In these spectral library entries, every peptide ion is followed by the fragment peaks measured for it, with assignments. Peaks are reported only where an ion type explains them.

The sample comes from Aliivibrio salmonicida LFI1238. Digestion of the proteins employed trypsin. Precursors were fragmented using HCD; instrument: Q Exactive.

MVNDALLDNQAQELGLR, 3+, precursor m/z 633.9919
1) mass_to_charge=786.447 i=100 annotation=y7
2) mass_to_charge=203.121 i=98 annotation=a2
3) mass_to_charge=715.409 i=96 annotation=y6
4) mass_to_charge=175.119 i=94 annotation=y1
5) mass_to_charge=345.224 i=68 annotation=y3
6) mass_to_charge=458.308 i=66 annotation=y4
7) mass_to_charge=587.351 i=60 annotation=y5
8) mass_to_charge=301.114 i=57 annotation=int(NDA)
9) mass_to_charge=231.116 i=30 annotation=b2
10) mass_to_charge=644.308 i=23 annotation=b6
11) mass_to_charge=698.383 i=21 annotation=y6-NH3
12) mass_to_charge=414.197 i=20 annotation=int(NDAL)
13) mass_to_charge=288.203 i=18 annotation=y2
14) mass_to_charge=158.092 i=18 annotation=y1-NH3
15) mass_to_charge=1143.575 i=16 annotation=y10
16) mass_to_charge=460.186 i=16 annotation=b4
17) mass_to_charge=531.223 i=16 annotation=b5
18) mass_to_charge=1028.550 i=15 annotation=y9
19) mass_to_charge=300.155 i=15 annotation=int(DAL)
20) mass_to_charge=343.161 i=14 annotation=int(LDN)
21) mass_to_charge=914.502 i=13 annotation=y8
22) mass_to_charge=329.146 i=13 annotation=int(VND)
23) mass_to_charge=897.481 i=12 annotation=y8-NH3
24) mass_to_charge=627.280 i=11 annotation=b6-NH3
25) mass_to_charge=345.159 i=11 annotation=b3
26) mass_to_charge=1126.551 i=11 annotation=y10-NH3
27) mass_to_charge=349.204 i=11 annotation=y6-H2O²⁺
28) mass_to_charge=1256.658 i=10 annotation=y11
29) mass_to_charge=697.401 i=10 annotation=y6-H2O
30) mass_to_charge=448.750 i=9 annotation=y8-H2O²⁺
Est. probability: 0.99

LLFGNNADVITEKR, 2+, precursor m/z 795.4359
1) mass_to_charge=199.180 i=100 annotation=a2
2) mass_to_charge=227.175 i=75 annotation=b2
3) mass_to_charge=860.483 i=58 annotation=y7
4) mass_to_charge=120.081 i=57 annotation=imm(F)
5) mass_to_charge=1216.628 i=49 annotation=y11
6) mass_to_charge=303.214 i=47 annotation=y2
7) mass_to_charge=745.456 i=47 annotation=y6
8) mass_to_charge=682.351 i=47 annotation=y12²⁺
9) mass_to_charge=646.388 i=45 annotation=y5
10) mass_to_charge=175.119 i=42 annotation=y1
11) mass_to_charge=533.304 i=41 annotation=y4
12) mass_to_charge=931.520 i=40 annotation=y8
13) mass_to_charge=1363.697 i=32 annotation=y12
14) mass_to_charge=1045.563 i=29 annotation=y9
15) mass_to_charge=608.817 i=22 annotation=y11²⁺
16) mass_to_charge=673.839 i=18 annotation=y12-NH3²⁺
17) mass_to_charge=1159.607 i=16 annotation=y10
18) mass_to_charge=319.140 i=14 annotation=int(FGN)
19) mass_to_charge=1199.603 i=12 annotation=y11-NH3
20) mass_to_charge=233.165 i=10 annotation=int(LF-CO)
21) mass_to_charge=432.256 i=10 annotation=y3
22) mass_to_charge=738.893 i=8 annotation=y13²⁺
23) mass_to_charge=205.097 i=8 annotation=int(FG)
24) mass_to_charge=1346.672 i=8 annotation=y12-NH3
25) mass_to_charge=730.384 i=7 annotation=b7
26) mass_to_charge=1028.538 i=7 annotation=y9-NH3
27) mass_to_charge=433.182 i=6 annotation=int(FGNN)
28) mass_to_charge=580.307 i=6 annotation=y10²⁺
29) mass_to_charge=318.181 i=6 annotation=int(LFG)
30) mass_to_charge=523.286 i=5 annotation=y9²⁺
31) mass_to_charge=787.430 i=5 annotation=precursor-NH3²⁺ isotope
32) mass_to_charge=261.159 i=5 annotation=int(LF)
33) mass_to_charge=229.093 i=5 annotation=int(NN)
34) mass_to_charge=600.309 i=5 annotation=y11-NH3²⁺
35) mass_to_charge=786.927 i=5 annotation=precursor-NH3²⁺
36) mass_to_charge=1142.582 i=4 annotation=y10-NH3
37) mass_to_charge=642.325 i=4 annotation=b6-NH3
38) mass_to_charge=286.115 i=4 annotation=int(GNN)
39) mass_to_charge=357.151 i=4 annotation=int(GNNA)
40) mass_to_charge=673.347 i=4 annotation=y12-H2O²⁺
41) mass_to_charge=158.092 i=4 annotation=y1-NH3
42) mass_to_charge=186.087 i=4 annotation=int(NA)
43) mass_to_charge=374.243 i=3 annotation=b3
44) mass_to_charge=172.071 i=3 annotation=int(GN)
45) mass_to_charge=842.473 i=3 annotation=y7-H2O
46) mass_to_charge=528.283 i=3 annotation=b5-NH3
47) mass_to_charge=713.359 i=3 annotation=b7-NH3
48) mass_to_charge=215.139 i=3 annotation=int(IT)
49) mass_to_charge=431.267 i=3 annotation=b4
50) mass_to_charge=286.187 i=3 annotation=y2-NH3
51) mass_to_charge=215.103 i=3 annotation=int(DV)
52) mass_to_charge=187.108 i=3 annotation=int(DV-CO)
53) mass_to_charge=516.278 i=3 annotation=y4-NH3
54) mass_to_charge=545.308 i=3 annotation=b5
55) mass_to_charge=843.455 i=3 annotation=y7-NH3
56) mass_to_charge=177.102 i=3 annotation=int(FG-CO)
57) mass_to_charge=432.224 i=3 annotation=int(LFGN)
58) mass_to_charge=286.139 i=3 annotation=int(ADV)
59) mass_to_charge=845.413 i=2 annotation=b8
60) mass_to_charge=197.128 i=2 annotation=int(IT-H2O)
Est. probability: 0.99

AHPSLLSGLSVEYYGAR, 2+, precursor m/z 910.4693
1) mass_to_charge=209.103 i=100 annotation=b2
2) mass_to_charge=1611.837 i=54 annotation=y15
3) mass_to_charge=1201.585 i=38 annotation=y11
4) mass_to_charge=181.108 i=24 annotation=a2
5) mass_to_charge=1314.669 i=20 annotation=y12
6) mass_to_charge=1114.553 i=20 annotation=y10
7) mass_to_charge=298.176 i=19 annotation=int(PSL)
8) mass_to_charge=944.447 i=17 annotation=y8
9) mass_to_charge=280.165 i=15 annotation=int(PSL-H2O)
10) mass_to_charge=185.092 i=10 annotation=int(PS)
11) mass_to_charge=629.304 i=9 annotation=y5
12) mass_to_charge=167.081 i=8 annotation=int(PS-H2O)
13) mass_to_charge=1515.787 i=6 annotation=y14 isotope
14) mass_to_charge=1057.531 i=6 annotation=y9
15) mass_to_charge=1514.783 i=6 annotation=y14
16) mass_to_charge=806.422 i=6 annotation=y15²⁺
17) mass_to_charge=1427.753 i=6 annotation=y13
18) mass_to_charge=235.119 i=6 annotation=int(HP)
19) mass_to_charge=411.260 i=6 annotation=int(PSLL)
20) mass_to_charge=488.261 i=5 annotation=b5-H2O
21) mass_to_charge=857.415 i=5 annotation=y7
22) mass_to_charge=175.119 i=5 annotation=y1
23) mass_to_charge=758.346 i=5 annotation=y6
24) mass_to_charge=619.356 i=4 annotation=b6
25) mass_to_charge=303.178 i=4 annotation=y3
26) mass_to_charge=506.272 i=4 annotation=b5
27) mass_to_charge=393.188 i=4 annotation=b4
28) mass_to_charge=866.451 i=4 annotation=y16-H2O²⁺ isotope
29) mass_to_charge=136.076 i=4 annotation=imm(Y)
30) mass_to_charge=466.240 i=3 annotation=y4
31) mass_to_charge=157.097 i=3 annotation=int(PS-CO)
32) mass_to_charge=201.123 i=3 annotation=int(SL)
33) mass_to_charge=1593.823 i=3 annotation=y15-H2O
34) mass_to_charge=865.946 i=3 annotation=y16-H2O²⁺
35) mass_to_charge=375.177 i=2 annotation=b4-H2O
36) mass_to_charge=498.293 i=2 annotation=int(PSLLS)
37) mass_to_charge=306.156 i=2 annotation=b3
38) mass_to_charge=1496.775 i=2 annotation=y14-H2O
39) mass_to_charge=478.278 i=2 annotation=a5
40) mass_to_charge=555.314 i=2 annotation=int(PSLLSG)
41) mass_to_charge=314.207 i=2 annotation=int(SLL)
42) mass_to_charge=797.419 i=2 annotation=y15-H2O²⁺
43) mass_to_charge=706.389 i=1 annotation=b7
44) mass_to_charge=1183.576 i=1 annotation=y11-H2O
45) mass_to_charge=876.493 i=1 annotation=b9
46) mass_to_charge=591.360 i=1 annotation=a6
47) mass_to_charge=173.128 i=1 annotation=int(SL-CO)
48) mass_to_charge=158.092 i=1 annotation=y1-NH3
49) mass_to_charge=371.229 i=1 annotation=int(LLSG)
50) mass_to_charge=1296.659 i=1 annotation=y12-H2O
Est. probability: 0.99

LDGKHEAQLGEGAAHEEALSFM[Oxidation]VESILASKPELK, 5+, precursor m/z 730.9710
1) mass_to_charge=772.456 i=100 annotation=y7
2) mass_to_charge=486.292 i=98 annotation=y4
3) mass_to_charge=885.540 i=96 annotation=y8
4) mass_to_charge=1013.485 i=58 annotation=b20-H2O²⁺
5) mass_to_charge=701.419 i=54 annotation=y6
6) mass_to_charge=1085.658 i=53 annotation=y10
7) mass_to_charge=260.197 i=42 annotation=y2
8) mass_to_charge=922.430 i=37 annotation=b18²⁺
9) mass_to_charge=978.975 i=32 annotation=b19²⁺
10) mass_to_charge=1022.489 i=32 annotation=b20²⁺
11) mass_to_charge=1214.701 i=27 annotation=y11
12) mass_to_charge=615.288 i=25 annotation=b18³⁺
13) mass_to_charge=614.387 i=20 annotation=y5
14) mass_to_charge=998.624 i=20 annotation=y9
15) mass_to_charge=440.220 i=19 annotation=b8²⁺
16) mass_to_charge=879.432 i=19 annotation=b8
17) mass_to_charge=681.995 i=18 annotation=b20³⁺
18) mass_to_charge=1096.026 i=18 annotation=b21²⁺
19) mass_to_charge=340.187 i=18 annotation=int(PEL)
20) mass_to_charge=431.706 i=17 annotation=b8-NH3²⁺
21) mass_to_charge=1169.543 i=17 annotation=b22²⁺
22) mass_to_charge=443.274 i=17 annotation=y8²⁺
23) mass_to_charge=780.030 i=16 annotation=b22³⁺
24) mass_to_charge=298.140 i=15 annotation=int(VES-H2O)
25) mass_to_charge=751.375 i=14 annotation=b7
26) mass_to_charge=468.282 i=14 annotation=y4-H2O
27) mass_to_charge=1313.767 i=13 annotation=y12
28) mass_to_charge=1087.017 i=12 annotation=b21-H2O²⁺
29) mass_to_charge=496.763 i=12 annotation=b9²⁺
30) mass_to_charge=382.142 i=10 annotation=int(SFM[Oxidation])
31) mass_to_charge=886.911 i=10 annotation=b17²⁺
32) mass_to_charge=376.153 i=10 annotation=int(M[Oxidation]VE)
33) mass_to_charge=657.387 i=10 annotation=y12²⁺
34) mass_to_charge=376.188 i=9 annotation=b7²⁺
35) mass_to_charge=386.732 i=9 annotation=y7²⁺
36) mass_to_charge=533.286 i=9 annotation=b5-H2O
37) mass_to_charge=591.611 i=9 annotation=b17³⁺
38) mass_to_charge=680.335 i=9 annotation=b6
39) mass_to_charge=992.525 i=9 annotation=b9
40) mass_to_charge=314.207 i=9 annotation=int(SIL)
41) mass_to_charge=652.986 i=9 annotation=b19³⁺
42) mass_to_charge=887.112 i=9 annotation=y25³⁺
43) mass_to_charge=754.443 i=9 annotation=y7-H2O
44) mass_to_charge=295.112 i=9 annotation=int(FM[Oxidation])
45) mass_to_charge=589.796 i=8 annotation=b11²⁺
46) mass_to_charge=488.250 i=8 annotation=b9-NH3²⁺
47) mass_to_charge=757.873 i=8 annotation=b15²⁺
48) mass_to_charge=316.150 i=8 annotation=int(VES)
49) mass_to_charge=543.332 i=8 annotation=y10²⁺
50) mass_to_charge=607.854 i=7 annotation=y11²⁺
51) mass_to_charge=355.198 i=7 annotation=int(KPE)
Est. probability: 0.99

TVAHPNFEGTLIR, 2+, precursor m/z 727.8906
1) mass_to_charge=110.072 i=100 annotation=imm(H)
2) mass_to_charge=1046.563 i=78 annotation=y9
3) mass_to_charge=181.108 i=28 annotation=int(AH-CO)
4) mass_to_charge=381.224 i=27 annotation=a4
5) mass_to_charge=209.103 i=26 annotation=int(AH)
6) mass_to_charge=173.129 i=22 annotation=a2
7) mass_to_charge=175.119 i=21 annotation=y1
8) mass_to_charge=409.219 i=21 annotation=b4
9) mass_to_charge=120.081 i=18 annotation=imm(F)
10) mass_to_charge=201.123 i=17 annotation=b2
11) mass_to_charge=583.310 i=11 annotation=y10-H2O²⁺
12) mass_to_charge=559.356 i=9 annotation=y5
13) mass_to_charge=212.103 i=8 annotation=int(PN)
14) mass_to_charge=235.119 i=7 annotation=int(HP)
15) mass_to_charge=102.055 i=7 annotation=imm(E)
16) mass_to_charge=592.315 i=6 annotation=y10²⁺
17) mass_to_charge=949.510 i=6 annotation=y8
18) mass_to_charge=272.160 i=5 annotation=b3
19) mass_to_charge=835.468 i=4 annotation=y7
20) mass_to_charge=524.285 i=4 annotation=y9²⁺ isotope
21) mass_to_charge=523.785 i=4 annotation=y9²⁺
22) mass_to_charge=688.399 i=3 annotation=y6
23) mass_to_charge=159.077 i=3 annotation=int(GT)
24) mass_to_charge=1255.665 i=3 annotation=y11 isotope
25) mass_to_charge=1183.626 i=3 annotation=y10
26) mass_to_charge=932.482 i=3 annotation=y8-NH3
27) mass_to_charge=158.092 i=3 annotation=y1-NH3
28) mass_to_charge=1254.663 i=3 annotation=y11
29) mass_to_charge=171.113 i=3 annotation=int(VA)
30) mass_to_charge=627.831 i=3 annotation=y11²⁺
31) mass_to_charge=271.177 i=2 annotation=y2-NH3
32) mass_to_charge=896.433 i=2 annotation=b8
33) mass_to_charge=359.172 i=2 annotation=int(PNF)
34) mass_to_charge=308.172 i=2 annotation=int(VAH)
35) mass_to_charge=1028.553 i=2 annotation=y9-H2O
36) mass_to_charge=288.203 i=2 annotation=y2
37) mass_to_charge=391.209 i=2 annotation=b4-H2O
38) mass_to_charge=131.082 i=1 annotation=int(GT-CO)
39) mass_to_charge=515.275 i=1 annotation=y9-NH3²⁺
Est. probability: 0.99

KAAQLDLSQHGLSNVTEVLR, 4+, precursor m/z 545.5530
1) mass_to_charge=617.362 i=100 annotation=y5
2) mass_to_charge=516.314 i=78 annotation=y4
3) mass_to_charge=387.271 i=57 annotation=y3
4) mass_to_charge=732.383 i=42 annotation=b14²⁺
5) mass_to_charge=175.119 i=39 annotation=y1
6) mass_to_charge=575.304 i=31 annotation=b11²⁺
7) mass_to_charge=288.203 i=23 annotation=y2
8) mass_to_charge=271.176 i=19 annotation=b3
9) mass_to_charge=631.846 i=19 annotation=b12²⁺
10) mass_to_charge=723.878 i=18 annotation=b14-H2O²⁺ isotope
11) mass_to_charge=723.377 i=18 annotation=b14-H2O²⁺
12) mass_to_charge=666.356 i=17 annotation=b13-H2O²⁺
13) mass_to_charge=627.346 i=16 annotation=b6
14) mass_to_charge=231.097 i=12 annotation=int(TE)
15) mass_to_charge=498.304 i=10 annotation=y4-H2O
16) mass_to_charge=203.103 i=10 annotation=int(TE-CO)
17) mass_to_charge=675.361 i=10 annotation=b13²⁺
18) mass_to_charge=183.113 i=8 annotation=b2-NH3
19) mass_to_charge=201.123 i=8 annotation=int(LS)
20) mass_to_charge=382.208 i=8 annotation=b4-NH3
21) mass_to_charge=955.521 i=8 annotation=b9
22) mass_to_charge=781.917 i=7 annotation=b15²⁺
23) mass_to_charge=229.118 i=7 annotation=int(LD)
24) mass_to_charge=158.092 i=7 annotation=y1-NH3
25) mass_to_charge=195.087 i=6 annotation=int(HG)
26) mass_to_charge=185.165 i=6 annotation=int(VL-CO)
27) mass_to_charge=200.103 i=6 annotation=int(AQ)
28) mass_to_charge=200.139 i=6 annotation=b2
29) mass_to_charge=740.430 i=5 annotation=b7
30) mass_to_charge=399.235 i=5 annotation=b4
31) mass_to_charge=370.245 i=5 annotation=y3-NH3
32) mass_to_charge=330.166 i=5 annotation=int(VTE)
33) mass_to_charge=512.319 i=4 annotation=b5
34) mass_to_charge=309.185 i=4 annotation=y5²⁺
35) mass_to_charge=271.140 i=4 annotation=int(AAQ)
36) mass_to_charge=1092.578 i=4 annotation=b10
37) mass_to_charge=767.920 i=4 annotation=y14-H2O²⁺
38) mass_to_charge=202.082 i=4 annotation=int(SN)
39) mass_to_charge=566.794 i=4 annotation=b11-NH3²⁺
40) mass_to_charge=213.160 i=3 annotation=int(VL)
41) mass_to_charge=495.296 i=3 annotation=b5-NH3
42) mass_to_charge=173.129 i=3 annotation=int(LS-CO)
43) mass_to_charge=599.354 i=3 annotation=y5-H2O
44) mass_to_charge=716.426 i=3 annotation=y6
45) mass_to_charge=213.087 i=3 annotation=int(TE-H2O)
46) mass_to_charge=171.113 i=3 annotation=int(GL)
47) mass_to_charge=827.465 i=3 annotation=b8
48) mass_to_charge=258.145 i=2 annotation=int(GLS)
49) mass_to_charge=773.410 i=2 annotation=b15-NH3²⁺
50) mass_to_charge=253.165 i=2 annotation=b3-H2O
51) mass_to_charge=937.509 i=2 annotation=b9-H2O
Est. probability: 0.99